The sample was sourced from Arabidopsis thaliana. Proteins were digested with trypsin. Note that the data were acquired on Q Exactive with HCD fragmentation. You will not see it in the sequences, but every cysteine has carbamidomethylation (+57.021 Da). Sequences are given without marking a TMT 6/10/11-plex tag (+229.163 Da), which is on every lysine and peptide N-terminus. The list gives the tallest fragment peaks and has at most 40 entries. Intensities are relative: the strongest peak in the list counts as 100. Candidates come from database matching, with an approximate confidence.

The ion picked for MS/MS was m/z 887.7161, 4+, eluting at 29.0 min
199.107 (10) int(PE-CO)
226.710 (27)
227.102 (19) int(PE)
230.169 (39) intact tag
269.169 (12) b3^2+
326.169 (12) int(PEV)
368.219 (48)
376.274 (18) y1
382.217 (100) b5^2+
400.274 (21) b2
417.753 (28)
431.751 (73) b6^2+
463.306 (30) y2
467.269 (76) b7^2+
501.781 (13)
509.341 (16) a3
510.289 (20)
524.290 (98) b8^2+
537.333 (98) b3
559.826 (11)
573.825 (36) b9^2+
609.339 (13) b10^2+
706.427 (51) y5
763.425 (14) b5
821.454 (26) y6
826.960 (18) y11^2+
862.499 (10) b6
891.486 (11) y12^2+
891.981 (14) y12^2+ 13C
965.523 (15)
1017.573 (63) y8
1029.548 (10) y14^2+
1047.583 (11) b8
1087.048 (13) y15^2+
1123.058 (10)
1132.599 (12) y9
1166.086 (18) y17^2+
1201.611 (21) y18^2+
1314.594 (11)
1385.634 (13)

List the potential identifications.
{"GIHPEVANVASADEFEYKDPVDGSVSK": "99%"}

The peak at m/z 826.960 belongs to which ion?
Identity of m/z 826.960: y11^2+ - the last 11 residues (YKDPVDGSVSK), charge 2+.

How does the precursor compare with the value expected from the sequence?
Expected m/z 887.7185; deviation -2.8 ppm.

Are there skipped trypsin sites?
Cleavage did not occur after K18; the total is 1.

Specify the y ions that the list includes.
y1, y2, y5, y6, y8, y9, y11, y12, y14, y15, y17 and y18.